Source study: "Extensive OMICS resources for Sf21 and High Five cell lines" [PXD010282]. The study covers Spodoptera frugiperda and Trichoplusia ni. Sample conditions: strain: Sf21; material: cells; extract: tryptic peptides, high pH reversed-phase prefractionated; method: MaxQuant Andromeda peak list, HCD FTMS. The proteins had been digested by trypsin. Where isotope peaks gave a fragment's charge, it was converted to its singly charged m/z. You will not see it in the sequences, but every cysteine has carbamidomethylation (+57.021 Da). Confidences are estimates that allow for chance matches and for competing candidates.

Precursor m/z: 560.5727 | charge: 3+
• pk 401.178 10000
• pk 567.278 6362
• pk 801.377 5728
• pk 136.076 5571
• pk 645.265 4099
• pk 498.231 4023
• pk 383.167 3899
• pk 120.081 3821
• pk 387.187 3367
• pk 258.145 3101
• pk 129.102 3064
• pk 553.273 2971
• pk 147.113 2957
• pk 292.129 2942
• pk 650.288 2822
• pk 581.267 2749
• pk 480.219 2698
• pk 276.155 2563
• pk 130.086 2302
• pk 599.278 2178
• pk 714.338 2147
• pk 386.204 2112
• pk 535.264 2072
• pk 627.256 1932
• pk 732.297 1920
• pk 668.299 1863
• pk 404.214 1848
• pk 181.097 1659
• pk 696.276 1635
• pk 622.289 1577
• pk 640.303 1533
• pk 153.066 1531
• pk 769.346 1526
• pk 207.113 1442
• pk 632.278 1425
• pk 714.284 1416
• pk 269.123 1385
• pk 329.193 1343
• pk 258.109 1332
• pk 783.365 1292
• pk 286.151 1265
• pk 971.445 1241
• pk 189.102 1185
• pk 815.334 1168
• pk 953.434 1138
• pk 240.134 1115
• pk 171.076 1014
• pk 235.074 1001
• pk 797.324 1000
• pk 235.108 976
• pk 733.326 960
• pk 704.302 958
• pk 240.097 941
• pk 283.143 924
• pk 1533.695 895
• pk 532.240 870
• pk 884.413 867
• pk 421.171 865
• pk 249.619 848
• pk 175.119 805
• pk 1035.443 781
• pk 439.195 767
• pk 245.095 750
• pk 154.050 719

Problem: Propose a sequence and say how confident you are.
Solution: ERDPM(ox)SM(ox)SFYQEK
Estimated probability: 99%

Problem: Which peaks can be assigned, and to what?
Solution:
147.113 y1+
276.155 y2+
404.214 y3+
567.278 y4+
801.377 y6+
1035.443 y8+
286.151 b2+
401.178 b3+
498.231 b4+
249.619 b4++
645.265 b5+
732.297 b6+
129.102 y1-H2O+
130.086 y1-NH3+
258.145 y2-H2O+
386.204 y3-H2O+
387.187 y3-NH3+
783.365 y6-H2O+
884.413 y7-CH4SO+
971.445 y8-CH4SO+
269.123 b2-NH3+
383.167 b3-H2O+
480.219 b4-H2O+
581.267 b5-CH4SO+
627.256 b5-H2O+
668.299 b6-CH4SO+
714.284 b6-H2O+
815.334 b7-CH4SO+
704.302 a6+
207.113 int(SF-CO)
235.074 int(M(ox)S)
235.108 int(SF)
240.097 int(QE-H2O)
245.095 int(PM(ox))
258.109 int(QE)
292.129 int(YQ)
421.171 int(YQE)
439.195 int(FYQ)
120.081 immonium F
136.076 immonium Y

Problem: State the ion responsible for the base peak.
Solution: You are looking at b3+ at m/z 401.178, which corresponds to the first 3 residues (ERD), charge 1+.

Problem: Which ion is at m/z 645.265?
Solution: The peak at m/z 645.265 is the ion b5+, which here means the first 5 residues (ERDPM), charge 1+.